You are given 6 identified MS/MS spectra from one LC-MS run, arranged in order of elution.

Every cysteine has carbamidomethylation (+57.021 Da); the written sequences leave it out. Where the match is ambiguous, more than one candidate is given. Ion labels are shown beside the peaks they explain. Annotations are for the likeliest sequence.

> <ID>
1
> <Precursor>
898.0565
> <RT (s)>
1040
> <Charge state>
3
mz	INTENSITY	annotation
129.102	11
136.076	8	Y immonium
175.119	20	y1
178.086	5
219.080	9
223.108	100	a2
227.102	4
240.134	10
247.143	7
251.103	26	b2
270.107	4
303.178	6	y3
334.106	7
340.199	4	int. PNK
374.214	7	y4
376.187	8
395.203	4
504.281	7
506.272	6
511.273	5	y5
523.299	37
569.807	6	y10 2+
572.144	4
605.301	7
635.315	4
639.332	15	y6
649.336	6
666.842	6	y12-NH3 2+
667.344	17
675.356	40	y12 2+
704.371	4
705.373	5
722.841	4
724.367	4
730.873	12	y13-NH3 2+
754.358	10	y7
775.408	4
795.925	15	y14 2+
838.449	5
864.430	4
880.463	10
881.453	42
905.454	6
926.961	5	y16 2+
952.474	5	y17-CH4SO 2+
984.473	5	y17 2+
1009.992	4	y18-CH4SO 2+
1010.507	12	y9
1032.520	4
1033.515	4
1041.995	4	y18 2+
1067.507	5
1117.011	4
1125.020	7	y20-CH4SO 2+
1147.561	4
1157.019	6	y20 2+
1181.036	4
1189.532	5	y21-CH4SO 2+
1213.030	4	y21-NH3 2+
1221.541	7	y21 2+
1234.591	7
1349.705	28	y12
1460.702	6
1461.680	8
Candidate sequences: {"SYEDDDDM(ox)DLQPNKQKDQHAGAR": "very strong, 99%"}
Mods: oxidation on M8
Observed mass: 2691.148 Da

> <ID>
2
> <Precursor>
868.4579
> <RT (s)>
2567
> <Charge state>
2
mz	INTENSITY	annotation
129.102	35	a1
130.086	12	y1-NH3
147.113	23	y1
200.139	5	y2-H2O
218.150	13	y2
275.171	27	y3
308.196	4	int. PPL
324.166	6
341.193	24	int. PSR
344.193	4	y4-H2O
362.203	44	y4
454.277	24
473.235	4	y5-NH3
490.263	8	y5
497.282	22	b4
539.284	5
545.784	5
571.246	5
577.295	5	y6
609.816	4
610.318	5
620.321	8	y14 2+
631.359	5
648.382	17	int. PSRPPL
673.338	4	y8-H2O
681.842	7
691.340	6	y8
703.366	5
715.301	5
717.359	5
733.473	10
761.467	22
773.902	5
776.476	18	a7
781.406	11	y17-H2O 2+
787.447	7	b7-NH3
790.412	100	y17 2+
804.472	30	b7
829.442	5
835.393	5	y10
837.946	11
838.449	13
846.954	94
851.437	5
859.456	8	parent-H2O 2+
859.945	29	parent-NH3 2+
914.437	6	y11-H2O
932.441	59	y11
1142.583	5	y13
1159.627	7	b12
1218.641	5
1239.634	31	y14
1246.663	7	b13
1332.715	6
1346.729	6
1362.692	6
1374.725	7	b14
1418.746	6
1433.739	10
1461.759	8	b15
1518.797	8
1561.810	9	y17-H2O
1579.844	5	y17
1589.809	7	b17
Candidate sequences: {"(carb)-LPSRPPLPGSGGSQSGAK": "very strong, 99%"}
Mods: carbamylation on the N-terminus
Observed mass: 1734.901 Da

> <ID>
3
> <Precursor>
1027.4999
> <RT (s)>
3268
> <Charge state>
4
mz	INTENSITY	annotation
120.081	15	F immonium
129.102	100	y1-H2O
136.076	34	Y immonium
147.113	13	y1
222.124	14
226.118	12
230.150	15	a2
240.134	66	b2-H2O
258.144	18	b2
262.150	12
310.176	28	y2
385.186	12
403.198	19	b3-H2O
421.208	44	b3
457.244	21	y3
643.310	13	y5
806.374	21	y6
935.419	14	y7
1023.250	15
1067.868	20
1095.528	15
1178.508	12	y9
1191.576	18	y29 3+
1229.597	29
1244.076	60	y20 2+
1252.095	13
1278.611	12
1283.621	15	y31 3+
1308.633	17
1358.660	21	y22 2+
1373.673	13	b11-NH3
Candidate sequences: {"EKYIDQEELNKTKPIWTRNPDDITNEEYGEFYK at M+1": "strong, 90%"}
Mods: none
Observed mass: 4105.970 Da (M+1 peak)

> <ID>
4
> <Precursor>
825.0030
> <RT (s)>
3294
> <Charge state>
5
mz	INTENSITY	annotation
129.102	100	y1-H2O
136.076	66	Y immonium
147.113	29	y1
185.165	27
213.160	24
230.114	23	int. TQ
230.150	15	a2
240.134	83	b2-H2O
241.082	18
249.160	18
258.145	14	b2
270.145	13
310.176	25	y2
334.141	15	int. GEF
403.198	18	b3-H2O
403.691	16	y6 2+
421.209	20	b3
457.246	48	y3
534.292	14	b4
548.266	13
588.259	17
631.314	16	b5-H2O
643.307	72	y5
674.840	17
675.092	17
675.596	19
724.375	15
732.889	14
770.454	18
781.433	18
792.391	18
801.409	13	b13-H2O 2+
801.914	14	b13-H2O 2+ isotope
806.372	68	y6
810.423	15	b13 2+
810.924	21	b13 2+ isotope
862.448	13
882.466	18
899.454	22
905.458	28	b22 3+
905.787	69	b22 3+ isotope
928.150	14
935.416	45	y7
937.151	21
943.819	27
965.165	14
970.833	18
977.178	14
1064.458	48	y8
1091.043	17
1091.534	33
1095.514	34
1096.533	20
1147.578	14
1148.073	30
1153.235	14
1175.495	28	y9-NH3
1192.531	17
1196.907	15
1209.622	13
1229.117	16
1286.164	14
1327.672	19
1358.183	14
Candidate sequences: {"EKYIDQEELNKTKPIWTRNPDDITQEEYGEFYK at M+1": "strong, 85%"}
Mods: none
Observed mass: 4119.979 Da (M+1 peak)

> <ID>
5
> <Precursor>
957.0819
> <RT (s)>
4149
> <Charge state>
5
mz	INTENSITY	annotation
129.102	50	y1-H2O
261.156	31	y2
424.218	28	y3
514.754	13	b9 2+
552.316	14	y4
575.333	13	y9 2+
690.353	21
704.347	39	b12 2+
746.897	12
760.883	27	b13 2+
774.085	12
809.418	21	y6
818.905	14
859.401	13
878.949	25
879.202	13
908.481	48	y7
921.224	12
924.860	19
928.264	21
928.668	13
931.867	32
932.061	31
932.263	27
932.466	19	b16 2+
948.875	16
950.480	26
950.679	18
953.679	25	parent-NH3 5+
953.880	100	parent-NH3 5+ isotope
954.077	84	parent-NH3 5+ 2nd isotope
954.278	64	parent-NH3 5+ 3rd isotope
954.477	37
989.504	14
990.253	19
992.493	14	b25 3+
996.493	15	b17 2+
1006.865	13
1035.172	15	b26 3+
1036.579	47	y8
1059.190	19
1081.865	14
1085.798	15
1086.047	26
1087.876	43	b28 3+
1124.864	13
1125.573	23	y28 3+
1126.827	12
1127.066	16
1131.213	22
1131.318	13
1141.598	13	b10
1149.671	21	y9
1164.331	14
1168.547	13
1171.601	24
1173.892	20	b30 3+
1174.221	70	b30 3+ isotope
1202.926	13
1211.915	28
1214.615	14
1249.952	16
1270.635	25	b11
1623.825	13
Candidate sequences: {"KGEKEQQEAIEHIDEVQNEIDRLNEQASEEILKVEQKYNK": "strong, 90%"}
Mods: none
Observed mass: 4780.373 Da

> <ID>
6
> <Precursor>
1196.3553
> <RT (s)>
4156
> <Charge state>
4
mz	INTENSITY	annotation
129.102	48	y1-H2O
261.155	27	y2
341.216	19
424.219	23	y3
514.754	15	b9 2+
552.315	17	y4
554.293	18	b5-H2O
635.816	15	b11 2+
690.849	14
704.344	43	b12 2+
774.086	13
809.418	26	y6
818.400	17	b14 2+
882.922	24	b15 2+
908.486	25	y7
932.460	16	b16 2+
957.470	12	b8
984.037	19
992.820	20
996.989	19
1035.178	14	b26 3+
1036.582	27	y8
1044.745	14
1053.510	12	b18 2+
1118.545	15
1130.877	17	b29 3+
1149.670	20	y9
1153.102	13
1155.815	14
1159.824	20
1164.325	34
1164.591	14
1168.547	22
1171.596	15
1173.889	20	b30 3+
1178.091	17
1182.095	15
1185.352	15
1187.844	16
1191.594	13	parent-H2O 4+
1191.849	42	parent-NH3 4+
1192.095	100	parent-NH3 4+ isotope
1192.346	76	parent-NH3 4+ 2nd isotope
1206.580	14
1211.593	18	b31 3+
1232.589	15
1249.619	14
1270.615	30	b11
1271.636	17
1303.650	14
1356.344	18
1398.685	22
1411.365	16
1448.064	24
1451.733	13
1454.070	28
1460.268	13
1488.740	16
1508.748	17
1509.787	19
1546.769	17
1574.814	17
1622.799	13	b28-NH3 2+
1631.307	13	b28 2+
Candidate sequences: {"KGEKEQQEAIEHIDEVQNEIDRLNEQASEEILKVEQKYNK at M+1": "strong, 90%"}
Mods: none
Observed mass: 4781.392 Da (M+1 peak)

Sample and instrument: The sample analysed here came from Homo sapiens. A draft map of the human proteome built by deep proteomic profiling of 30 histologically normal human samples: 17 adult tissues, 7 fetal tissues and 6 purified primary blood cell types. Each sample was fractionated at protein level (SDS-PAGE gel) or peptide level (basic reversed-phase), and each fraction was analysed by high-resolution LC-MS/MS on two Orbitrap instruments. The sample: clinical group: histologically normal; time: fetal; material: ovary; extract: basic reversed-phase peptide fractionation; method: basic reversed-phase fractionation, LTQ Orbitrap Elite; fraction: 08. The digestion used trypsin. The fragments were produced by HCD.